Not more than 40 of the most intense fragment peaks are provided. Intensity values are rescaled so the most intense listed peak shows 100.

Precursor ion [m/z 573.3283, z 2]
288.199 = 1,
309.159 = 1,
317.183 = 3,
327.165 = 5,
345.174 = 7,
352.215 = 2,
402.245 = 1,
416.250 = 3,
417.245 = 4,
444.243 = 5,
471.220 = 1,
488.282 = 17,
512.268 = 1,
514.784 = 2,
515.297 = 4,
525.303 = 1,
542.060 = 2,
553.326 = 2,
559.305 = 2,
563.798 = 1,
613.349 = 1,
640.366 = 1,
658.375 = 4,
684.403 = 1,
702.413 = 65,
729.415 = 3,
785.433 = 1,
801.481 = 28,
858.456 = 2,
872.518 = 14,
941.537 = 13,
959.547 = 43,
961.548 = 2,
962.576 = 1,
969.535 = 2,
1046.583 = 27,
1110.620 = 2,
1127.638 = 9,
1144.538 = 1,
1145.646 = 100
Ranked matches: {"VSSAVK(hib)AELR": "probable"}
Mods: hydroxyisobutyrylation on K6
Elemental formula: C49H88N14O17
Monoisotopic mass: 1144.6452 Da
Mass error: -2.7 ppm
Share of listed intensity explained: 90%
Bond coverage: 8 of 9
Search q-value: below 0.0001
Protein: Serine/threonine-protein phosphatase 2A 65 kDa regulatory subunit A alpha isoform (Ppp2r1a, Q76MZ3)
Location: 158-167
Peak identities: 288.20 is y2 | 417.25 is y3 | 488.28 is y4 | 702.41 is y5 | 801.48 is y6 | 872.52 is y7 | 959.55 is y8 | 1046.58 is y9 | 345.17 is b4 | 444.24 is b5 | 658.38 is b6 | 729.42 is b7 | 858.46 is b8 | 684.40 is y5-H2O | 941.54 is y8-H2O | 514.78 is y9-H2O++ | 327.17 is b4-H2O | 640.37 is b6-H2O | 317.18 is a4 | 416.25 is a5 | 1145.65 is prec

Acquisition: In terms of species, the sample is from Mus musculus. Conditions of this sample: material: kidney. Digestion enzyme: trypsin. Instrument | timsTOF Pro. Processing: isotope clusters collapsed and converted to charge 1; other peaks left as measured.